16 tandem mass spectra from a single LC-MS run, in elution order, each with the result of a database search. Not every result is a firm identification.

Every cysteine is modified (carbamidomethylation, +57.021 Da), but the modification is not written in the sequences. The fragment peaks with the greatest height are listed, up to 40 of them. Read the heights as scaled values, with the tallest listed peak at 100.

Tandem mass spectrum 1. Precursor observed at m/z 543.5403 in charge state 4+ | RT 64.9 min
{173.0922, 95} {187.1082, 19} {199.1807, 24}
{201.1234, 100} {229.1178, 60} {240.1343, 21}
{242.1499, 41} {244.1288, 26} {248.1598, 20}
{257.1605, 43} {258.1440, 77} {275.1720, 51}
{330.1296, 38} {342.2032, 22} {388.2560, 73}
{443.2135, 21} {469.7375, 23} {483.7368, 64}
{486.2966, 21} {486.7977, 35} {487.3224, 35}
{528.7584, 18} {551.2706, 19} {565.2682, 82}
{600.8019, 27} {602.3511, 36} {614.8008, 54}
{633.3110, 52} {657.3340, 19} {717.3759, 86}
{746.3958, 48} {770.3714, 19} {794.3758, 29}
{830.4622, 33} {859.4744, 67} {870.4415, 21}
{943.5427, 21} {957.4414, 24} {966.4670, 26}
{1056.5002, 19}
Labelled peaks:
y(2)	275.17
y(3)	388.26
y(4)	487.32
y(5)	602.35
y(6)	717.38
y(7)	830.46
y(8)	943.54
b(2)	173.09
b(3)	244.13
b(9)	966.47
b(9)++	483.74
b(10)++	565.27
b(11)++	614.80
y(2)-H2O	257.16
y(2)-NH3	258.14
int. ID-CO	201.12
int. ID	229.12
int. IQ	242.15
int. DDV	330.13
int. IID	342.20
int. IDDV	443.21
Best match: TAADN[Deamidated]KNIHYVIIDDVIQK - tentative; else TAADNKN[Deamidated]IHYVIIDDVIQK - tentative
The peaks do not settle the modification site.
Protein's organism: Streptococcus mutans

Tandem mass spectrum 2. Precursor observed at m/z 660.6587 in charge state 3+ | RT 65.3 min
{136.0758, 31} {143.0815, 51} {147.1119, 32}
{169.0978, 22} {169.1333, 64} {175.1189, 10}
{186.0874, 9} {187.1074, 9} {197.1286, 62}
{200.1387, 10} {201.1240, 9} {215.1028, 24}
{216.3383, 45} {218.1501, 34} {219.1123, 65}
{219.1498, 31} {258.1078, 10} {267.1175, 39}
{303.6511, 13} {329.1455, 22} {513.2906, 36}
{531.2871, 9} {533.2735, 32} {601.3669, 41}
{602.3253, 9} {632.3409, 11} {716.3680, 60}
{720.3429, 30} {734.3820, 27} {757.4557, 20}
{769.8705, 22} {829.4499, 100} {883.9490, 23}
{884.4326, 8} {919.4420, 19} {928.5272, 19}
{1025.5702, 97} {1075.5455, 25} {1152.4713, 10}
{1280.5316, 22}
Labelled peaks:
y(1)	147.11
y(2)	218.15
y(6)	601.37
y(8)	757.46
y(15)++	720.34
y(16)++	769.87
y(19)++	919.44
b(2)	143.08
b(4)	329.15
b(12)	1152.47
b(14)	1280.53
y(2)-H2O	200.14
y(2)-NH3	201.12
int. AAD	258.11
Best match: AAADLVTGSNDDAGVAQAIAK with a sodium ion in place of a proton (+21.982 Da) (unlocalised) - fairly confident
Protein's organism: Streptococcus mutans

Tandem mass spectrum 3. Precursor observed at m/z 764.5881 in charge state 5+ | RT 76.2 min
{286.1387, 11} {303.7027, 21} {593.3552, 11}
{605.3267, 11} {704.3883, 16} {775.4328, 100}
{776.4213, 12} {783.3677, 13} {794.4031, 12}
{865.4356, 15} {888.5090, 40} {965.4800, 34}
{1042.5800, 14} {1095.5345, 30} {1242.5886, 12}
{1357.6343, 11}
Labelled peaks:
y(5)	605.33
y(6)	704.39
y(7)	775.43
y(8)	888.51
Best match: LNYDLHQYTSQGHIEGFKNTLDLNQIAVNKDTK at M+1 - tentative; else LN[Deamidated]YDLHQYTSQGHIEGFKNTLDLNQIAVNKDTK - doubtful; else LNYDLHQYTSQGHIEGFKN[Deamidated]TLDLNQIAVNKDTK - doubtful
The 1 Da shift has two readings: isotope or deamidation.

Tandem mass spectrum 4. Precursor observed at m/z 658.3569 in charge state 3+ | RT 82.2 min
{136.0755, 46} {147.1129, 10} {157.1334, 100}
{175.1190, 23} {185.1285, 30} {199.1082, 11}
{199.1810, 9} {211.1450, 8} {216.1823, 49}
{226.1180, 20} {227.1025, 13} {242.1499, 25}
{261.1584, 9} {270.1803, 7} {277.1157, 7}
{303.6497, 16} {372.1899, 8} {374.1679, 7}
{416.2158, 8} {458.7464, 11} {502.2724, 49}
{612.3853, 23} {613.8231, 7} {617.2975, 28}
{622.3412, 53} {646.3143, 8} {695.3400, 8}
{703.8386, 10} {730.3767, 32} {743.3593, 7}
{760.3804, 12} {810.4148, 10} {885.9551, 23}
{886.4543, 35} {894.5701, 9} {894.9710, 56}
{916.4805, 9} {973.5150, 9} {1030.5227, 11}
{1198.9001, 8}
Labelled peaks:
y(1)	175.12
y(5)	502.27
y(6)	617.30
y(7)	730.38
y(13)++	703.84
y(14)++	760.38
y(17)++	894.97
b(2)	185.13
b(3)	242.15
b(12)++	622.34
y(12)-H2O++	646.31
y(13)-NH3++	695.34
y(17)-H2O++	885.96
y(17)-NH3++	886.45
b(12)-NH3++	613.82
a(2)	157.13
int. IP	211.15
int. GLV	270.18
Best match: AIGLVIPELNGKLDGAAQR plus a potassium ion in place of a proton (+37.956 Da), site not determined - tentative

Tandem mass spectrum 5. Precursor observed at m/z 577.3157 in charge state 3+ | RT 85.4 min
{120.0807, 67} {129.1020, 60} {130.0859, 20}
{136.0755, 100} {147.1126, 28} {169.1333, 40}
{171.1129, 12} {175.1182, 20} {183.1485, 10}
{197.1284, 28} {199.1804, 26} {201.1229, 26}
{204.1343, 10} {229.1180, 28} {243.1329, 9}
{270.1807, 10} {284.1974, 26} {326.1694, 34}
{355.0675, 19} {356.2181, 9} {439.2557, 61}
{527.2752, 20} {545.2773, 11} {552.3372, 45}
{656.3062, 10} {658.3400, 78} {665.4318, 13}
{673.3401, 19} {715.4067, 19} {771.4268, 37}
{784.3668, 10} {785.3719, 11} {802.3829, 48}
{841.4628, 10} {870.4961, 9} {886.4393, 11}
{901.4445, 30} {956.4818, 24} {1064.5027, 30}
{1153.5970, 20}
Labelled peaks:
y(1)	147.11
y(4)	545.28
y(5)	673.34
y(6)	802.38
y(7)	901.44
y(8)	1064.50
b(4)	439.26
b(5)	552.34
b(6)	665.43
y(1)-H2O	129.10
y(1)-NH3	130.09
y(4)-H2O	527.28
y(5)-NH3	656.31
y(6)-H2O	784.37
y(6)-NH3	785.37
a(2)	183.15
int. PV-CO	169.13
int. PV	197.13
int. VE-CO	201.12
int. VE	229.12
int. EL	243.13
int. PVE	326.17
int. ELI	356.22
Imm-F	120.08
Imm-Y	136.08
Best match: LPVELIYVEQFNHK at M+1 - confident
Elemental formula: C82H125N19O22
Monoisotopic mass: 1727.9247 Da
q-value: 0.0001
Protein's organism: Streptococcus mutans

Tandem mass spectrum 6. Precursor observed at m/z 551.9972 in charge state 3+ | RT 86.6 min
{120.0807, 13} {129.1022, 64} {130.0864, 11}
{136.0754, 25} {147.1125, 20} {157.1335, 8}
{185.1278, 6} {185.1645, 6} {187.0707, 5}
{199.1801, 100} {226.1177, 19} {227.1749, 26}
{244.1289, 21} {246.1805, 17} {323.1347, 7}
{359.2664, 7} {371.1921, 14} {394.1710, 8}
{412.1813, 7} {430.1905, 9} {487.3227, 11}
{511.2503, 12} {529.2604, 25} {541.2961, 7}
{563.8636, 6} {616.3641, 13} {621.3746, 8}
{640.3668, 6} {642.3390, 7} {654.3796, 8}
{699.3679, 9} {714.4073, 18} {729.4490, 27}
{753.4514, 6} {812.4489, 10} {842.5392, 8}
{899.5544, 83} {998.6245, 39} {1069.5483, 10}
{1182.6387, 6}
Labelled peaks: no assignments
Best match: none found

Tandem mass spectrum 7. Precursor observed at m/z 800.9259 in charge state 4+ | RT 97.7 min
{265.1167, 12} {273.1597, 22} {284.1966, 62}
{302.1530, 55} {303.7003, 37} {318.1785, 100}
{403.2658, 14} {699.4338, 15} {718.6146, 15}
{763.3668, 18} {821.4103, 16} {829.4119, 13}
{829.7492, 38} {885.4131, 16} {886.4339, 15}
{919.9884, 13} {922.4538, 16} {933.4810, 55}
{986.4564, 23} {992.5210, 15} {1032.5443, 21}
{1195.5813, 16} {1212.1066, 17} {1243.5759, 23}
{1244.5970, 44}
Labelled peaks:
y(7)	885.41
y(8)	986.46
y(10)	1243.58
y(21)+++	829.41
b(3)	318.18
y(7)-CH4SO	821.41
y(8)-CH4SO	922.45
int. GLI	284.20
y(21)+++ isotope	829.75
Best match: FGLIGLLPPHIQTLKEQAEQTYAQM[Oxidation]QTK at M+1 - tentative

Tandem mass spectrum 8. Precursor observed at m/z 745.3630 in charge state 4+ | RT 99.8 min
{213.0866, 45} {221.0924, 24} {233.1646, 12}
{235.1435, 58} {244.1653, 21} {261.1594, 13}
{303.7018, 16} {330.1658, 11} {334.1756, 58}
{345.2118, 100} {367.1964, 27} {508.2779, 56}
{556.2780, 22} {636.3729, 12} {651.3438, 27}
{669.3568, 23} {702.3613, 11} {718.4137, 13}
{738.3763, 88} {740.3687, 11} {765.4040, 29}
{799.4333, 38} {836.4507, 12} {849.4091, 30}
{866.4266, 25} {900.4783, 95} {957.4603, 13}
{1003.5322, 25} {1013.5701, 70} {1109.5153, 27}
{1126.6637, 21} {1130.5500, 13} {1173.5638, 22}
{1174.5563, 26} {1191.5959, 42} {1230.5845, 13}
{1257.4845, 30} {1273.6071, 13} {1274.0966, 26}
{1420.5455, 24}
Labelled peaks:
y(3)	345.21
y(4)	508.28
y(5)	636.37
y(6)	799.43
y(7)	900.48
y(8)	1013.57
y(9)	1126.66
y(19)++	1173.56
y(21)++	1273.61
y(21)+++	849.41
b(3)	334.18
b(10)	1130.55
int. GY	221.09
int. TYKY	556.28
Best match: LGYVSLEFAQQSNDDYLLTYKYPTK and a sodium ion in place of a proton (+21.982 Da), position not fixed by the fragments - tentative

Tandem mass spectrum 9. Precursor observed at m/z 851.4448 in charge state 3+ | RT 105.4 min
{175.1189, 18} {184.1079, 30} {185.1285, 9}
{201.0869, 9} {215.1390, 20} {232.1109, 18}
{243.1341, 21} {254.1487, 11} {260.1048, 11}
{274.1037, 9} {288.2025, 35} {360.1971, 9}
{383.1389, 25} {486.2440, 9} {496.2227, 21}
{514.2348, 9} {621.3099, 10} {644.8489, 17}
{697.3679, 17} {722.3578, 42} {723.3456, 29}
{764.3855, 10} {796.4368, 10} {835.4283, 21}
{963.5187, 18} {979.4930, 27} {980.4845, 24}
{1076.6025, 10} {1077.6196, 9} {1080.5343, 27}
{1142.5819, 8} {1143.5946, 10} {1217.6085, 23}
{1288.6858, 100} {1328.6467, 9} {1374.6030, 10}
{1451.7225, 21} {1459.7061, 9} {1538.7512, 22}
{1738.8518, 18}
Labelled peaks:
y(6)	764.39
y(7)	835.43
y(8)	963.52
y(9)	1076.60
y(11)	1288.69
y(11)++	644.85
y(15)	1738.85
b(2)	260.10
b(5)-NH3	514.23
b(7)-H2O	697.37
b(8)-H2O	796.44
a(2)	232.11
Best match: QMASILAVAESYPDLKAN[Deamidated]QNFLK - doubtful; else QMASILAVAESYPDLKANQN[Deamidated]FLK - doubtful; else QMASILAVAESYPDLKANQ[Deamidated]NFLK - doubtful
The peaks do not settle the modification site.
Protein's organism: Streptococcus mutans

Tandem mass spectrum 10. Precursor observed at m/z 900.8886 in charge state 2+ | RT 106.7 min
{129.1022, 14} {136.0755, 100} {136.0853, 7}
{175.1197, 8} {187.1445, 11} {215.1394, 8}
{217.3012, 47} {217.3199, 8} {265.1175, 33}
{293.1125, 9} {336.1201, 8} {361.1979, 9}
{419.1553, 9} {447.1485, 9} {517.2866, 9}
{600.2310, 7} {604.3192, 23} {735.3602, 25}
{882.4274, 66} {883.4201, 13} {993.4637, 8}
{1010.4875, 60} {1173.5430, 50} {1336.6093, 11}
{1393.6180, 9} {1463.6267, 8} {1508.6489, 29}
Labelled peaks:
y(1)	175.12
y(2)	361.20
y(4)	517.29
y(5)	604.32
y(6)	735.36
y(7)	882.43
y(8)	1010.49
y(9)	1173.54
y(10)	1336.61
y(12)	1508.65
b(2)	293.11
y(8)-NH3	993.46
b(4)-H2O	447.15
a(2)	265.12
int. N[Deamidated]GY	336.12
Imm-Y	136.08
Best match: YEN[Deamidated]GYYQFMSGVWR - fairly confident
Elemental formula: C84H109N19O24S
Monoisotopic mass: 1799.7614 Da
Protein's organism: Streptococcus mutans

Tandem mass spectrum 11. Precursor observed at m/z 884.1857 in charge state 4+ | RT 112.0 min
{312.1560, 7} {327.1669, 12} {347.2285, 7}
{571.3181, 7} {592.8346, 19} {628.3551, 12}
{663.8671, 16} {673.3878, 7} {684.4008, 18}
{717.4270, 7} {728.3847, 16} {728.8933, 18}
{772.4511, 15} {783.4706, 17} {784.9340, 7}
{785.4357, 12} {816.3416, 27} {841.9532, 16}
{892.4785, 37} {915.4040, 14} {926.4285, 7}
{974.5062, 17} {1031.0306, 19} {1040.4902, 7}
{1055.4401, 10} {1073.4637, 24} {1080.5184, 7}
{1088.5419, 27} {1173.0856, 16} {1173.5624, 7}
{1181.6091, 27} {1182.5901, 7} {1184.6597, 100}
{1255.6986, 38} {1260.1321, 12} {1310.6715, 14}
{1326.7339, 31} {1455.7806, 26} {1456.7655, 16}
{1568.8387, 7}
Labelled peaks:
y(3)	347.23
y(6)	717.43
y(10)	1184.66
y(10)++	592.83
y(11)	1255.70
y(11)++	628.36
y(12)	1326.73
y(12)++	663.87
y(13)	1455.78
y(13)++	728.38
y(14)	1568.84
y(14)++	784.93
y(15)++	841.95
y(16)++	892.48
y(18)++	1031.03
y(19)++	1088.54
y(21)++	1181.61
b(8)	816.34
b(9)	915.40
b(11)	1073.46
y(21)-NH3++	1173.09
b(3)-H2O	312.16
y(14)++ isotope	785.44
Best match: ITDAN[Deamidated]GNEVTGVSVDNYTNLEAAPQEIRDVLSK - leaning; else ITDANGN[Deamidated]EVTGVSVDNYTNLEAAPQEIRDVLSK - doubtful
The peaks do not settle the modification site.

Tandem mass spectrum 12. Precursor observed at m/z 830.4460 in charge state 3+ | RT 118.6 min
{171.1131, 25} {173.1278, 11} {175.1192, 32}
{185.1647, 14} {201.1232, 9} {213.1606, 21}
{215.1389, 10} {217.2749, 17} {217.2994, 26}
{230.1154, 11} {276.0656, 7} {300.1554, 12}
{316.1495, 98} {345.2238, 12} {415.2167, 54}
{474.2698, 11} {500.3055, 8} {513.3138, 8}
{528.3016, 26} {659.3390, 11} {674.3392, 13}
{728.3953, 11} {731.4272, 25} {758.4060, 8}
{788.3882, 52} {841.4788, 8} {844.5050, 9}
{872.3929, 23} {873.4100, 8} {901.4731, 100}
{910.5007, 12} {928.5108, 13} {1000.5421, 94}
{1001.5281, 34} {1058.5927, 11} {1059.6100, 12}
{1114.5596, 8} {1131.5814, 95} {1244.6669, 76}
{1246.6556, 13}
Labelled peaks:
y(1)	175.12
y(3)	345.22
y(4)	474.27
y(7)	788.39
y(8)	901.47
y(9)	1000.54
y(10)	1131.58
y(11)	1244.67
y(10)-NH3	1114.56
int. GI	171.11
int. IV-CO	185.16
int. IV	213.16
int. AID	300.16
int. SDI	316.15
int. SDIV	415.22
Best match: AM[Oxidation]RAIDRSDIVLMVLNAEEGIR at M+1 - fairly confident
Elemental formula: C104H182N32O34S2
Monoisotopic mass: 2487.2938 Da
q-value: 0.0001
Protein's organism: Streptococcus mutans

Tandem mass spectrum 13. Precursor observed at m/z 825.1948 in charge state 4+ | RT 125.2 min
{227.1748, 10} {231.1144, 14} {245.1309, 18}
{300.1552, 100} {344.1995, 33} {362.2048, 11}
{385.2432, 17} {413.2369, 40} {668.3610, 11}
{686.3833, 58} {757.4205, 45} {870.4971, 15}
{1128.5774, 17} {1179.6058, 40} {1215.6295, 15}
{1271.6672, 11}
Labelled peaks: no assignments
Best match: no reliable match

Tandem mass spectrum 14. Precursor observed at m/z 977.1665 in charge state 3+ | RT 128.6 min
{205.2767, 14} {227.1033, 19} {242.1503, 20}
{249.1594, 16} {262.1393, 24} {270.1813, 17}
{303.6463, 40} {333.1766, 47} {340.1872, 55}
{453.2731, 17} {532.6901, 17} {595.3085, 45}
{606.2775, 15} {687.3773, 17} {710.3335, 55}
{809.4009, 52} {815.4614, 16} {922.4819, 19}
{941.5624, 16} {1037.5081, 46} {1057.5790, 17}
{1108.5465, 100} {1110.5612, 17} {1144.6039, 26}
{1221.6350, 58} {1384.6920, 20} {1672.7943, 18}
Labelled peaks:
y(2)	262.14
y(3)	333.18
y(5)	595.31
y(6)	710.33
y(7)	809.40
y(8)	922.48
y(9)	1037.51
y(10)	1108.55
y(11)	1221.64
y(12)	1384.69
y(15)	1672.79
b(7)	815.46
b(10)	1057.58
b(11)	1144.60
b(21)++	1110.56
int. PQ[Deamidated]	227.10
int. PQ[Deamidated]I	340.19
Best match: KAPQ[Deamidated]ILYAGNSISSNYLADLVDYVADK - leaning; else KAPQILYAGN[Deamidated]SISSNYLADLVDYVADK - doubtful
The peaks do not settle the modification site.
Protein's organism: Streptococcus mutans

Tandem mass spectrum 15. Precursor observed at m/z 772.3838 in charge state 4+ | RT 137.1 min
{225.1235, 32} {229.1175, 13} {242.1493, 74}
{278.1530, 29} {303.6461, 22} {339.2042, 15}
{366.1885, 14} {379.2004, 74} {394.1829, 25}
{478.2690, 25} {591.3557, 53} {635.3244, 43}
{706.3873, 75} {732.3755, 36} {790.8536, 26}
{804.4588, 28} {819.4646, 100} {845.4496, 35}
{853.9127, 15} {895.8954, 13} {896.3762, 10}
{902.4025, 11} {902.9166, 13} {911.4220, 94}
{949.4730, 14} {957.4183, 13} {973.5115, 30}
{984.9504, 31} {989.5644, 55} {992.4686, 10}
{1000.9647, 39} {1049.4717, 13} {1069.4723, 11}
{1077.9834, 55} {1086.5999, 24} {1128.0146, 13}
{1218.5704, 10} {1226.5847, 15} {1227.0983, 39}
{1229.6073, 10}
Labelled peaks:
y(2)	278.15
y(3)	379.20
y(4)	478.27
y(5)	591.36
y(6)	706.39
y(7)	819.46
y(9)	989.56
y(16)++	895.90
y(18)++	1000.96
y(22)++	1226.58
b(2)	242.15
b(6)	635.32
b(7)	732.38
b(8)	845.45
b(9)	973.51
b(10)	1086.60
b(16)++	853.91
b(17)++	911.42
b(18)++	984.95
b(19)++	1049.47
b(20)++	1077.98
b(2)-NH3	225.12
b(17)-H2O++	902.40
b(17)-NH3++	902.92
b(20)-NH3++	1069.47
int. ID	229.12
int. PIQ	339.20
int. ANAH	394.18
Best match: LQANAHPIQLPIGAEDDFEGIIDLVTMK with a calcium ion in place of two protons (+37.947 Da) (unlocalised) - fairly confident
Protein's organism: Streptococcus mutans

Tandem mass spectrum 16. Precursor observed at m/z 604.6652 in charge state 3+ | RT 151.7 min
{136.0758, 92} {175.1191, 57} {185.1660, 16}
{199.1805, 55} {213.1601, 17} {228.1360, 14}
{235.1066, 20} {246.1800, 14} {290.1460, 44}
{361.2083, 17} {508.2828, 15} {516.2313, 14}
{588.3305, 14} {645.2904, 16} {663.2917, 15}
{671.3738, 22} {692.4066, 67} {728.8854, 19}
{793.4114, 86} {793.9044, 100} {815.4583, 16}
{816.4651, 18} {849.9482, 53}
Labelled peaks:
y(1)	175.12
y(2)	290.15
y(11)++	671.37
y(12)++	728.89
y(13)++	793.41
y(14)++	849.95
a(2)	199.18
int. IV-CO	185.17
int. IV	213.16
Best match: ILEDIVLTLTLFEDR plus a sodium ion in place of a proton (+21.982 Da), site not determined - doubtful

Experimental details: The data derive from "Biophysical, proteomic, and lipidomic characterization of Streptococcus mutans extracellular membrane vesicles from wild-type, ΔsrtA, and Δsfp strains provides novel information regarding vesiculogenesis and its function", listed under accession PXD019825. The sample was taken from Streptococcus mutans serotype C. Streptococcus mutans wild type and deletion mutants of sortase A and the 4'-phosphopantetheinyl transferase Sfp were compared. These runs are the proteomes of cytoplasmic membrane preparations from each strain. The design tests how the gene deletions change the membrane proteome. The sample: material: cytoplasmic membrane; medium: Terleckyj defined medium; genotype: srtA deletion. The protein sample was treated with trypsin for digestion. The experiment used Q Exactive HF as its mass spectrometer.